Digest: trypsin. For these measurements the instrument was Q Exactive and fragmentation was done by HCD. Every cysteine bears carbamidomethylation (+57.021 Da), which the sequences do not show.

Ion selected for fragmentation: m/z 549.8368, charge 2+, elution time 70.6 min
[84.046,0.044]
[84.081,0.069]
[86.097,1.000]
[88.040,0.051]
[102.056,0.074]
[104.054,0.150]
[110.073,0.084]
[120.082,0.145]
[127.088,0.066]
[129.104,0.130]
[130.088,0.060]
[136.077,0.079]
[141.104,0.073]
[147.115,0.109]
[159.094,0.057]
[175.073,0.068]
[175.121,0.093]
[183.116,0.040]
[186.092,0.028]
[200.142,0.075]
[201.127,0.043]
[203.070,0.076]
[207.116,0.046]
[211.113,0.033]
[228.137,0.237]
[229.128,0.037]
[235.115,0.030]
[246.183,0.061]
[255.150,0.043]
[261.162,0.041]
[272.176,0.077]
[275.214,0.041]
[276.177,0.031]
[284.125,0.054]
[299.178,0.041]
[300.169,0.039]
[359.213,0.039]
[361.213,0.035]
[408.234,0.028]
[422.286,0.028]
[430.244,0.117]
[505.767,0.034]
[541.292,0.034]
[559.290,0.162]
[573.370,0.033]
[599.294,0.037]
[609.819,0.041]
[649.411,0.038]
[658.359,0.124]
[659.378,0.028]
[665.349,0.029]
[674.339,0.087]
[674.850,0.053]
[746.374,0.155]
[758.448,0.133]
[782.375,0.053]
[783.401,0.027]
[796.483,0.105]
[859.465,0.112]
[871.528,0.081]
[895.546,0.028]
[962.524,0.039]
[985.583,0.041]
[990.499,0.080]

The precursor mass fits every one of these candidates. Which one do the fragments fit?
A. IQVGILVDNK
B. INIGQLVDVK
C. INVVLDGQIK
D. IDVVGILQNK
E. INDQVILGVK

Chosen: B (INIGQLVDVK). b and y ions with a match: 3 for A, 8 for B, 4 for C, 2 for D and 5 for E.

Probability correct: 99%
Identified fragments:
* 84.046 = immonium Q-NH3
* 84.081 = immonium K-NH3
* 86.097 = immonium L/I
* 88.040 = immonium D
* 129.104 = y1-H2O
* 130.088 = y1-NH3
* 147.115 = y1
* 200.142 = a2
* 211.113 = b2-NH3
* 228.137 = b2
* 246.183 = y2
* 299.178 = int(IGQ)
* 361.213 = y3
* 573.370 = y5
* 758.448 = y7
* 871.528 = y8
* 985.583 = y9